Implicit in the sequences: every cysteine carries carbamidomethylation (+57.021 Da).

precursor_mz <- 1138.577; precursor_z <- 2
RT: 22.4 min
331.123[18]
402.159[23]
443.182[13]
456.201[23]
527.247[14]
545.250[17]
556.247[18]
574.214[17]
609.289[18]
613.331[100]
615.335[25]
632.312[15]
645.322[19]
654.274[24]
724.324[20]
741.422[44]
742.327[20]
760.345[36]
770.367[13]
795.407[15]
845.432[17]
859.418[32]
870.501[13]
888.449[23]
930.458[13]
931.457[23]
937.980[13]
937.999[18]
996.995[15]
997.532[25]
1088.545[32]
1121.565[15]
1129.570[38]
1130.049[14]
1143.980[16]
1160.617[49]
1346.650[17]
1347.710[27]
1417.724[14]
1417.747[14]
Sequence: ASQDVSTAVAWYQQKPGQSPK
Assignment confidence: highly likely
Other contenders: -
Elemental formula: C100H154N28O33 | Explained intensity: 51% | Bonds covered: 9 of 20 | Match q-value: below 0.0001 | Source protein: Immunoglobulin kappa chain variable 6-25 (Igkv6-25, A0A140T8N7) | Organism: Mus musculus | Measured neutral mass: 2275.139 Da | Order taken from the database: A1-D4, S6-A8, P16-K21
Ion assignments:
331.123[18] "SQD internal"
402.159[23] "b(4)"
443.182[13] "unassigned"
456.201[23] "unassigned"
527.247[14] "unassigned"
545.250[17] "unassigned"
556.247[18] "unassigned"
574.214[17] "unassigned"
609.289[18] "unassigned"
613.331[100] "y(6)"
615.335[25] "unassigned"
632.312[15] "unassigned"
645.322[19] "unassigned"
654.274[24] "unassigned"
724.324[20] "unassigned"
741.422[44] "y(7)"
742.327[20] "b(8)-H2O"
760.345[36] "b(8)"
770.367[13] "unassigned"
795.407[15] "unassigned"
845.432[17] "unassigned"
859.418[32] "b(9)"
870.501[13] "unassigned"
888.449[23] "y(16)++"
930.458[13] "b(10)"
931.457[23] "unassigned"
937.980[13] "unassigned"
937.999[18] "y(17)++"
996.995[15] "unassigned"
997.532[25] "y(9)"
1088.545[32] "unassigned"
1121.565[15] "unassigned"
1129.570[38] "prec-H2O++"
1130.049[14] "prec-NH3++"
1143.980[16] "unassigned"
1160.617[49] "y(10)"
1346.650[17] "unassigned"
1347.710[27] "unassigned"
1417.724[14] "y(12)"
1417.747[14] "unassigned"

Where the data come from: Taxon: Mus musculus. Macrophages isolated from spleen and liver, plus peripheral blood mononuclear cells, from mice; metabolomic and proteomic LC-MS on a timsTOF Pro 2. Conditions of this sample: material: spleen macrophages; health: beta-thalassemia; genotype: Hbbth3/+ (heterozygous beta1/beta2 globin deletion). Protease for the digest: trypsin. Spectra were acquired on timsTOF Pro 2.